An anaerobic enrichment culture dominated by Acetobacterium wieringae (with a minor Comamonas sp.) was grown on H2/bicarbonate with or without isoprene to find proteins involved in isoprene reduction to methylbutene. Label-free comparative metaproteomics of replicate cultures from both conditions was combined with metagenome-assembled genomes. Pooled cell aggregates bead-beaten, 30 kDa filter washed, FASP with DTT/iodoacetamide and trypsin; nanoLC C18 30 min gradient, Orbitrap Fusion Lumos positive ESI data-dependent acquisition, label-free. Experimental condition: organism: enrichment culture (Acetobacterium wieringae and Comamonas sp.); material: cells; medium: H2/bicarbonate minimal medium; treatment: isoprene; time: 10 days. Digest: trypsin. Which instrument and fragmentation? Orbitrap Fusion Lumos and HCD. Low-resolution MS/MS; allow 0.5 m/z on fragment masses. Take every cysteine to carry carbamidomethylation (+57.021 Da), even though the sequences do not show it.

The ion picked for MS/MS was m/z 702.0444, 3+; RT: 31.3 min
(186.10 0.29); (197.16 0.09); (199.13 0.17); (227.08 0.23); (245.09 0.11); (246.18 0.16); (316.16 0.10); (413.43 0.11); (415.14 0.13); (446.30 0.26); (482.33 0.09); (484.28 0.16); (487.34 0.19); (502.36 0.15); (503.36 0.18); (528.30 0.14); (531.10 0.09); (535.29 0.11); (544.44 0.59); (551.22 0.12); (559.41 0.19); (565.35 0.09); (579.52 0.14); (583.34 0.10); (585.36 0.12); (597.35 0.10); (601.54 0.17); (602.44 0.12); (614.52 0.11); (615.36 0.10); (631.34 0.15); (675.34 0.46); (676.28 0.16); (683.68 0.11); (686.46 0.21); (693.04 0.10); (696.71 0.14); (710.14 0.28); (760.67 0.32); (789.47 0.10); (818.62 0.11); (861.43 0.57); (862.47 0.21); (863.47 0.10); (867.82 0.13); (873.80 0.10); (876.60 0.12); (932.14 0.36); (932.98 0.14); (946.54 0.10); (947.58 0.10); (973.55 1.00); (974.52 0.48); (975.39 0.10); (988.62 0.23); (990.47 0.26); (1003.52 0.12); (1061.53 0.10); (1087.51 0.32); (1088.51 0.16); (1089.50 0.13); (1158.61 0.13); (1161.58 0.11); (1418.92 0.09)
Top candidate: KIEVDTPYGKPSDDISLVK
Match confidence: near certain, 99%
Competing matches: none
Mods: none
Theoretical neutral mass: 2103.1100 Da
Precursor error: +0.7 ppm
Intensity explained: 43%
Bonds covered: 14 of 18
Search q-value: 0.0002
Residues whose order the peaks leave open: V4-D5, P7-Y8, V18-K19
Peak identities: 246.18 -> y2, 446.30 -> y4, 559.41 -> y5, 789.47 -> y7, 876.60 -> y8, 973.55 -> y9, 487.34 -> y9²⁺, 551.22 -> y10²⁺, 1158.61 -> y11, 1418.92 -> y13, 710.14 -> y13²⁺, 760.67 -> y14²⁺, 932.14 -> y17²⁺, 988.62 -> y18²⁺, 186.10 -> b3²⁺, 585.36 -> b5, 686.46 -> b6, 946.54 -> b8, 1003.52 -> b9, 502.36 -> b9²⁺, 873.80 -> b16²⁺, 974.52 -> y9 M+1